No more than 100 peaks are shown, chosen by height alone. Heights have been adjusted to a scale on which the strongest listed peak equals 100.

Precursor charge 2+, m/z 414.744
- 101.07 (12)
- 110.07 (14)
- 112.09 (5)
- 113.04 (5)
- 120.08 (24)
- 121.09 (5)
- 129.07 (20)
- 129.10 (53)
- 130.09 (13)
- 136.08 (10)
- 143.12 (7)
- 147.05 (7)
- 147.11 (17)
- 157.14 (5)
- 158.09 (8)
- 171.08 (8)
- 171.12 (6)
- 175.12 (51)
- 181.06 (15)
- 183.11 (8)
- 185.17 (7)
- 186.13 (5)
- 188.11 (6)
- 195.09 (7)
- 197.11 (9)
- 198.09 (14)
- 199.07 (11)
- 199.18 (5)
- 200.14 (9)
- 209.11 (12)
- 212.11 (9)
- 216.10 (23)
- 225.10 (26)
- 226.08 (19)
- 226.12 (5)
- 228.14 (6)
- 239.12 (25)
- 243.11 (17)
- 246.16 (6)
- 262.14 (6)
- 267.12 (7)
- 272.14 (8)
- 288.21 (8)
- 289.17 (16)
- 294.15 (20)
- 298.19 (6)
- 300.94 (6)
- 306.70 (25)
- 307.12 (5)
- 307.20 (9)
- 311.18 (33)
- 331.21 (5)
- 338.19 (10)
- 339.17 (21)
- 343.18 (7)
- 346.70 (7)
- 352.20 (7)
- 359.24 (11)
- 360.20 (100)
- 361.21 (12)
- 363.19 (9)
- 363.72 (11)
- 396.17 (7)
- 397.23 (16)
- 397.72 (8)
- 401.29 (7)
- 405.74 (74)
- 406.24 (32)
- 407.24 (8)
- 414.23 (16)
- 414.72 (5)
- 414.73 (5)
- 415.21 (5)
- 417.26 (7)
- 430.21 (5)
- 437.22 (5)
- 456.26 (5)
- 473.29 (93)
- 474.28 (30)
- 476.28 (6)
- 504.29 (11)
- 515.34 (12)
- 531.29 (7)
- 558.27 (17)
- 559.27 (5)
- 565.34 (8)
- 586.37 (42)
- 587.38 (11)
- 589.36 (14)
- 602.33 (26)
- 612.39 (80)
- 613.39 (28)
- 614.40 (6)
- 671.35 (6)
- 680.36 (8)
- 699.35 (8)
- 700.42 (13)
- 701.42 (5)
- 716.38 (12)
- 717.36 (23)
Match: QNILANR
Confidence in the match: 99%
Alternatives: none
Modifications: none | Elemental formula: C34H61N13O11 | Theoretical neutral mass: 827.4613 Da | Explained intensity: 38% | Bond coverage: 6 of 6 | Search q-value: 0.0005 | From protein: Uncharacterized protein (KII88_06330, A0AB35G0M2) | Location: 32-38 | Organism: Leuconostoc gelidum | Order taken from the database: none
Annotation: a1 at 101.07, imm(R-NH3) at 112.09, y1-NH3 at 158.09, y1 at 175.12, b2-H2O at 225.10, b2-NH3 at 226.08, b2 at 243.11, y2-NH3 at 272.14, y2 at 289.17, b3-H2O at 338.19, b3-NH3 at 339.17, y3-NH3 at 343.18, y3 at 360.20, y3 13C at 361.21, precursor-H2O++ at 405.74, precursor-H2O++ 13C at 406.24, y4-NH3 at 456.26, y4 at 473.29, y5 at 586.37, y5 13C at 587.38, y6 at 700.42

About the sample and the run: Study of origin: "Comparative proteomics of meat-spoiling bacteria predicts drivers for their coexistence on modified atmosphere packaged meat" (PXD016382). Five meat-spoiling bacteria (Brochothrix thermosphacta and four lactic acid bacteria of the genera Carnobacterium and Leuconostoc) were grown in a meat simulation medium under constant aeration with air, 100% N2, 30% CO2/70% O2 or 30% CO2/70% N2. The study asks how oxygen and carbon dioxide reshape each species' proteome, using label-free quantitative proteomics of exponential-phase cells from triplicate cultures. Conditions of this sample: material: bacterial cells; medium: meat simulation medium; time: exponential growth phase. For digestion, trypsin was used. Setup: Q Exactive HF-X, HCD.